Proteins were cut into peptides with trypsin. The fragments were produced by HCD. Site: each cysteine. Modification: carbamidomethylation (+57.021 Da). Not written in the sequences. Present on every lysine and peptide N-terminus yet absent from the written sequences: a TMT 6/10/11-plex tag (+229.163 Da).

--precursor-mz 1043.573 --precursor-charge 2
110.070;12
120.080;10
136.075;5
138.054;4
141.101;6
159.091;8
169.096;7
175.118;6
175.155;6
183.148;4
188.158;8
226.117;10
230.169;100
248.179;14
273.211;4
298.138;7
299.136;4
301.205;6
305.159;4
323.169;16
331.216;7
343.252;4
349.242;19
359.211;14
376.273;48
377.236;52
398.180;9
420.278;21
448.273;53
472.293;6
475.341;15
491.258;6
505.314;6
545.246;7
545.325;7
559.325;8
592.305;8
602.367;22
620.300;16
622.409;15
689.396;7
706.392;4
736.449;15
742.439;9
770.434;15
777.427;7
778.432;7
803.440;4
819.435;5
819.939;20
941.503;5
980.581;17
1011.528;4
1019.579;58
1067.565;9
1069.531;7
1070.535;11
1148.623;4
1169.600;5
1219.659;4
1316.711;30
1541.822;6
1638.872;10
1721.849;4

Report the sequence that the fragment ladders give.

The precursor's neutral mass is 2085.131 Da, given m/z 1043.573 and charge 2+.

y ions in order from the C-terminus, measured from water plus a proton (19.018):
y1 376.273: +357.255 = K(+229.16)
y2 475.341: +99.068 = V
y3 622.409: +147.068 = F
y4 736.449: +114.040 = N
y6 1019.579: +283.130 = a gap that could be P + W
y7 1148.623: +129.044 = E
y8 1219.659: +71.036 = A
y9 1316.711: +97.052 = P
y11 1541.822: +225.111 = a gap that could be P + Q
y12 1638.872: +97.050 = P
How far from the last y ion to MH+? 447.27 = a gap that could be A + F, after taking off the terminal +229.16

b series, N-terminal residue first, counted from a proton (1.007):
b1 377.236: +376.229 = F with the terminal +229.16
b2 448.273: +71.037 = A
b3 545.325: +97.052 = P
b5 770.434: +225.109 = a gap that could be P + Q
b ion 1067.565: +297.131 = residues left unassigned

Putting the steps together: FAP{225.109}PAE{283.130}NFVK. This is not a full sequence.

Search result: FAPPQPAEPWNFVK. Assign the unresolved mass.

PQ weighs 225.111, for the gap of 225.109.
PW weighs 283.132, for the gap of 283.130.
Peptide mass: 2085.145 Da (calculated).

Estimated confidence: 0.99
Peaks accounted for:
- 376.273: y1
- 475.341: y2
- 622.409: y3
- 736.449: y4
- 1019.579: y6
- 1148.623: y7
- 1219.659: y8
- 1316.711: y9
- 1541.822: y11
- 1638.872: y12
- 819.939: y12++
- 377.236: b1
- 448.273: b2
- 545.325: b3
- 770.434: b5
- 1067.565: b8
- 349.242: a1
- 420.278: a2
- 742.439: a5
- 141.101: internal AP-CO
- 169.096: internal AP
- 226.117: internal PQ
- 298.138: internal PAE
- 323.169: internal PPQ
- 398.180: internal PWN
- 491.258: internal PPQPA
- 545.246: internal PWNF
- 620.300: internal PPQPAE
- 120.080: imm(F)
- 159.091: imm(W)
- 230.169: cleaved tag